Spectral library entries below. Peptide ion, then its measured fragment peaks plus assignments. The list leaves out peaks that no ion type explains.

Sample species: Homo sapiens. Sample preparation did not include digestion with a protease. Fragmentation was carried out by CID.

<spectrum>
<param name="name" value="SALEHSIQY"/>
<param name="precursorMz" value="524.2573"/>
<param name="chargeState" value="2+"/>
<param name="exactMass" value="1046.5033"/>
<peak_mz>182.081 292.129 293.113 310.139 369.693 424.716 433.722 436.710 437.213 445.224 538.262 625.291 720.368 738.378 759.331 776.357 848.429 866.436 872.417 889.443</peak_mz>
<h>22 13 12 11 1 26 34 2 2 6 2 2 11 36 1 3 1 100 2 5</h>
<annotation>"y1+" "y2-H2O+" "y2-NH3+" "y2+" "b7++" "b8-H2O++" "b8++" "y7-NH3++" "y7-NH3++ M+1" "y7++" "b5+" "b6+" "b7-H2O+" "b7+" "y6-NH3+" "y6+" "b8-H2O+" "b8+" "y7-NH3+" "y7+"</annotation>
</spectrum>
Posterior probability: 99%

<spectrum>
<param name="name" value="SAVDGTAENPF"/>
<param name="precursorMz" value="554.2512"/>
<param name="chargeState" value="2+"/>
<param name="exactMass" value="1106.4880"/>
<peak_mz>166.086 258.145 263.139 359.170 373.172 377.182 506.224 513.230 531.241 577.262 584.267 602.277 678.309 713.309 731.321 735.330 827.353 828.342 845.364 850.357</peak_mz>
<h>8 10 50 6 7 51 9 21 84 100 4 9 5 12 56 10 19 11 54 37</h>
<annotation>"y1+" "b3+" "y2+" "y3-H2O+" "b4+" "y3+" "y4+" "b6-H2O+" "b6+" "y5+" "b7-H2O+" "b7+" "y6+" "b8-H2O+" "b8+" "y7+" "b9-H2O+" "b9-NH3+" "b9+" "y8+"</annotation>
</spectrum>
Posterior probability: 99%

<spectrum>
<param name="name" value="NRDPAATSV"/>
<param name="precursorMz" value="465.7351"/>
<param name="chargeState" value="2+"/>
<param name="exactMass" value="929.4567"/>
<peak_mz>187.107 205.118 306.166 359.193 386.178 398.190 399.707 407.194 527.280 545.292 554.267 625.305 660.319 726.353 795.379 813.382</peak_mz>
<h>6 39 30 6 25 100 6 61 9 9 17 58 6 84 7 13</h>
<annotation>"y2-H2O+" "y2+" "y3+" "y4-H2O+" "b3+" "b8-H2O++" "y8-H2O++" "b8++" "y6-H2O+" "y6+" "b5+" "b6+" "y7+" "b7+" "b8-H2O+" "b8+"</annotation>
</spectrum>
Posterior probability: 99%